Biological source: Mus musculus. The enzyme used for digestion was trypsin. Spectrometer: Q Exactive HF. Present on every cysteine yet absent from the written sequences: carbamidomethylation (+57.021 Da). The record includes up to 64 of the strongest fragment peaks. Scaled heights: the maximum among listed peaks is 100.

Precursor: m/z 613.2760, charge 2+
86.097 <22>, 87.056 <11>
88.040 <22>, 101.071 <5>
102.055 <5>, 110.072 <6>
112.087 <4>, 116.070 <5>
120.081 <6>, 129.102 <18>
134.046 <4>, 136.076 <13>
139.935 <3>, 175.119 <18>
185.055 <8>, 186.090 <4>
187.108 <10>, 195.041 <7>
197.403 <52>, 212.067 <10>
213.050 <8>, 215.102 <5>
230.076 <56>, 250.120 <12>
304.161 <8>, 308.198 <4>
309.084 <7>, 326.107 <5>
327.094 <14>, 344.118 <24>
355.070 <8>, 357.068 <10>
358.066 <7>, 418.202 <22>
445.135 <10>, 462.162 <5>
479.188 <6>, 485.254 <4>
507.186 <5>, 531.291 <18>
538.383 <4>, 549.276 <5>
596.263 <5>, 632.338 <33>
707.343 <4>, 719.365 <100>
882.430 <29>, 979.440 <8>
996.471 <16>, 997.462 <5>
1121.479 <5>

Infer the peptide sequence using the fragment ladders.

Precursor at m/z 613.2760 and 2+, hence neutral mass 1224.537 Da.

y series from the C-terminal end, starting value H2O + H+ (19.018):
y1 175.119: +156.101 = R
y2 304.161: +129.042 = E
y3 418.202: +114.041 = N
y4 531.291: +113.089 = L/I
y5 632.338: +101.047 = T
y6 719.365: +87.027 = S
y7 882.430: +163.065 = Y
y8 996.471: +114.041 = N
Beyond the last y ion, up to the whole peptide (MH+): 229.07 = a gap that fits D + N (order open)

Take a proton (1.007) as the start and read the b series from the N-terminus:
b2 230.076: +229.069 = a gap that fits D + N (order open)
b3 344.118: +114.042 = N
b4 507.186: +163.068 = Y

Partial sequence: {229.069}NYSTLNER. L = Leu or Ile.

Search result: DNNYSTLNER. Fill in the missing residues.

Gap 229.069 -> DN (229.070)
Calculated mass 1224.537 Da; observed 1224.537 Da.

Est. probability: 99%
Assignments:
y1	175.119
y2	304.161
y3	418.202
y4	531.291
y5	632.338
y6	719.365
y7	882.430
y8	996.471
b2	230.076
b3	344.118
b4	507.186
y8-NH3	979.440
b2-H2O	212.067
b2-NH3	213.050
b3-H2O	326.107
b3-NH3	327.094
a1	88.040
a4	479.188
imm L/I	86.097
imm N	87.056
imm E	102.055
imm R-NH3	112.087
imm Y	136.076